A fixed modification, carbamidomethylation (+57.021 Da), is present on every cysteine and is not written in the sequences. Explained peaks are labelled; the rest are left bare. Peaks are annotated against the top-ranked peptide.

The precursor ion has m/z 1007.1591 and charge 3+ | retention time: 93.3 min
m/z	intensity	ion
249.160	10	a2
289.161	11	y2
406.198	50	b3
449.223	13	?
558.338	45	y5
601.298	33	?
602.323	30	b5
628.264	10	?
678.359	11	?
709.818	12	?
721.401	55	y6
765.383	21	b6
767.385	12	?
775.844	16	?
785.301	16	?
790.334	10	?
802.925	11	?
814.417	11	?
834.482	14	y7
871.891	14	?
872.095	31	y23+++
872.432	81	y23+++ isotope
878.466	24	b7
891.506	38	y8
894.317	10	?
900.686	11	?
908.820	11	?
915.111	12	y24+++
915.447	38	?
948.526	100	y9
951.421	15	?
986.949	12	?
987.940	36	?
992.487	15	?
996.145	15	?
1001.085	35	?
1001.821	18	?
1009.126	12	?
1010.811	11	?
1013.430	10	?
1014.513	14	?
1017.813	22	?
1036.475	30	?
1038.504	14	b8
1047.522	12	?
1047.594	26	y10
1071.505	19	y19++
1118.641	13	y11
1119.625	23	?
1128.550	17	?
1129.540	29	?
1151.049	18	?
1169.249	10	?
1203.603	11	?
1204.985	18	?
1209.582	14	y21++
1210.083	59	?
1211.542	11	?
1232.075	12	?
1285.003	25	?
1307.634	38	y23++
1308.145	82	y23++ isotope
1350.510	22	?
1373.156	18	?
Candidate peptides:
1) LYEPVYLCEVQCPEVAVGGIYGVLNR, carrying a sodium ion in place of a proton (+21.982 Da) at an undetermined site, 0.90

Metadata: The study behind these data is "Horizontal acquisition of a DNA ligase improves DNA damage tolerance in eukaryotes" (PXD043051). The sample analysed here came from Adineta vaga. Recorded for this sample: material: whole animal soluble protein extract. Protein digestion was performed with trypsin. The data come from timsTOF Pro.